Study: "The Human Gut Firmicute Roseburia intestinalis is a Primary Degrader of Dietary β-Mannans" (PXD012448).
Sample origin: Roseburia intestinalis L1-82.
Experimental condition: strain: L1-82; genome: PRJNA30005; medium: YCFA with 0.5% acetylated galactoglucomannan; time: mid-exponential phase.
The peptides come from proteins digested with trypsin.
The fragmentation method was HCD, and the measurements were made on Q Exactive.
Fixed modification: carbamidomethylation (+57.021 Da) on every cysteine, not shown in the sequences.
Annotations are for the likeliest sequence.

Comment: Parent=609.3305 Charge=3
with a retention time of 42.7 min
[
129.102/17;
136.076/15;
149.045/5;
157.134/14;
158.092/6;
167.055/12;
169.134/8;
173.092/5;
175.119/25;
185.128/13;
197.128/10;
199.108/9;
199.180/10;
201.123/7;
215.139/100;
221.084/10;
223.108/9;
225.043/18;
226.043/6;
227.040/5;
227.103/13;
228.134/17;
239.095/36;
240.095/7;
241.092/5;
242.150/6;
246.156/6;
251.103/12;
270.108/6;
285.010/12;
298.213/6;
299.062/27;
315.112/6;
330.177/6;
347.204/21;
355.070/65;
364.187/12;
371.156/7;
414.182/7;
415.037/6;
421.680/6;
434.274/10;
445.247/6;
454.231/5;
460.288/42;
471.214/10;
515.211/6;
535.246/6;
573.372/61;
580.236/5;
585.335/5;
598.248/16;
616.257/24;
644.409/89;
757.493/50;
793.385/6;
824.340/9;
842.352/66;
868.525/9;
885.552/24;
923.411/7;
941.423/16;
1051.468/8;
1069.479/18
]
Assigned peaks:
m/z 175.119: y1+
m/z 246.156: y2+
m/z 347.204: y3+
m/z 460.288: y4+
m/z 573.372: y5+
m/z 644.409: y6+
m/z 757.493: y7+
m/z 885.552: y8+
m/z 199.108: b2+
m/z 371.156: b4+
m/z 616.257: b7+
m/z 842.352: b9+
m/z 941.423: b10+
m/z 1069.479: b11+
m/z 158.092: y1-NH3+
m/z 330.177: y3-NH3+
m/z 868.525: y8-NH3+
m/z 434.274: y8-H2O++
m/z 598.248: b7-H2O+
m/z 824.340: b9-H2O+
m/z 923.411: b10-H2O+
m/z 1051.468: b11-H2O+
m/z 228.134: a3+
m/z 157.134: internal IA-CO
m/z 173.092: internal TA
m/z 185.128: internal IA
m/z 197.128: internal LT-H2O
m/z 215.139: internal LT
m/z 227.103: internal PE
m/z 242.150: internal QI
m/z 270.108: internal PGD
m/z 298.213: internal IAI
m/z 454.231: internal PEVQ
m/z 515.211: internal PGDTGS
Peptide: TPGDTGSPEVQIAILTAR (confidence 98%)
Molecular formula: C78H132N22O28; Intensity explained: 67%; Bond coverage: 12 of 17; Measured neutral mass: 1824.970 Da; Order not fixed by the main ion series: T1-P2, G3-D4, T5-S7, P8-E9